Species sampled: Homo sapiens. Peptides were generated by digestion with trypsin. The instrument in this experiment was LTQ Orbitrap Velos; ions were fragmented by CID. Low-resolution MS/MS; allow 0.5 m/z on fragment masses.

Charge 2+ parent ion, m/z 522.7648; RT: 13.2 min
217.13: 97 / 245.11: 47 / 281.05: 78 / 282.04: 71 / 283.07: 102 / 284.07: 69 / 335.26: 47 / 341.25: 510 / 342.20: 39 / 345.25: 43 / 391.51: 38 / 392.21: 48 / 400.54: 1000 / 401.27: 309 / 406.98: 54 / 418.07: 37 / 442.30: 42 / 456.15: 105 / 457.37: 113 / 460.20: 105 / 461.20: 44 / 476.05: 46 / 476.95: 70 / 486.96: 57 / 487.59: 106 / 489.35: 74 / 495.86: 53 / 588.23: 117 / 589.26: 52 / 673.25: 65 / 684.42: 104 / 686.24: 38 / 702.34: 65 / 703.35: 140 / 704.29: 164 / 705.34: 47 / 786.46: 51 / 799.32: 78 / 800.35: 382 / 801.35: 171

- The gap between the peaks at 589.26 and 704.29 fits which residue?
  The two peaks differ by 115.03; this matches aspartate (D), residue mass 115.03.

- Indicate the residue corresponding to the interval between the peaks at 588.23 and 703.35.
  With a residue mass of 115.03, aspartate (D) matches the gap of 115.12.

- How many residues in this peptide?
  Length: 8 residues.

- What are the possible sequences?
  MLPDK(+4.03)DC(+57.02)R(+6.02)
Match confidence: high
Not ruled out: none close

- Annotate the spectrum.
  {"217.13": "a2", "245.11": "b2", "341.25": "y2", "400.54": "y6++", "456.15": "y3", "457.37": "y7++", "588.23": "y4", "589.26": "b5", "703.35": "y5", "704.29": "b6", "705.34": "b6 M+1", "800.35": "y6", "801.35": "y6 M+1"}

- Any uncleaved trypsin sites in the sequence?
  No, none.

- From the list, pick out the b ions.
  b2, b5 and b6.

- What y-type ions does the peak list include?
  y2, y3, y4, y5, y6 and y7.

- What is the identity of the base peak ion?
  Ion: y6++. m/z: 400.54. Corresponds to the last 6 residues (PDKDCR), charge 2+.